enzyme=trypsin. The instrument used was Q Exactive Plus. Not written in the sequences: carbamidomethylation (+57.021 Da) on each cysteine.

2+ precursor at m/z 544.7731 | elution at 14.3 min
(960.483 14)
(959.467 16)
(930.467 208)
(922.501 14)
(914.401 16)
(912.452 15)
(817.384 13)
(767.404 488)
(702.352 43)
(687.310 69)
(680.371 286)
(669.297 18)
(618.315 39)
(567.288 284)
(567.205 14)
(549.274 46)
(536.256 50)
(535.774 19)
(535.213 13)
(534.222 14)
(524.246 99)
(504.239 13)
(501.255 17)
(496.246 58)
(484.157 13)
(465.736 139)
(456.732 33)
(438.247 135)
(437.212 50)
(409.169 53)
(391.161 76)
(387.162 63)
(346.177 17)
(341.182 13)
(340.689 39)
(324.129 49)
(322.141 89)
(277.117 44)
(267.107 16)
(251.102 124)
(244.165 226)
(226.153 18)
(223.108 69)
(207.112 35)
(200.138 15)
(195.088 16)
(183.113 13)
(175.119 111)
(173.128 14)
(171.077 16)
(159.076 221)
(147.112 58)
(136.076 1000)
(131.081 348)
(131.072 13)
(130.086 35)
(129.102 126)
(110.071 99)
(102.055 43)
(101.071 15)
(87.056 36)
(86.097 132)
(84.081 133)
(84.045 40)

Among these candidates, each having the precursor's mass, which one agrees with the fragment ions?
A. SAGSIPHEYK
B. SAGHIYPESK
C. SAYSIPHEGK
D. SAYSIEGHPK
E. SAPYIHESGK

The peptide is SAYSIEGHPK (D).

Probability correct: 99%
Annotation: imm. Y 136.076, y7 767.404, a2 131.081, y6 680.371, y5 567.288, y2 244.165, b2 159.076, y8 930.467, y8 2+ 465.736, y4 438.247, imm. K-NH3 84.081, imm. L/I 86.097, y1-H2O 129.102, int YS 251.102, imm. H 110.071, b3 322.141, b4-H2O 391.161, int YS-CO 223.108, y1 147.112, b4 409.169, int IEGH 437.212, precursor-NH3 2+ 536.256, int EGH 324.129, y5-H2O 549.274, imm. E 102.055, imm. E-H2O 84.045, y6 2+ 340.689, y1-NH3 130.086, y8-H2O 2+ 456.732, y2-H2O 226.153, y9 2+ 501.255, int GH 195.088, y8-H2O 912.452, b5-H2O 504.239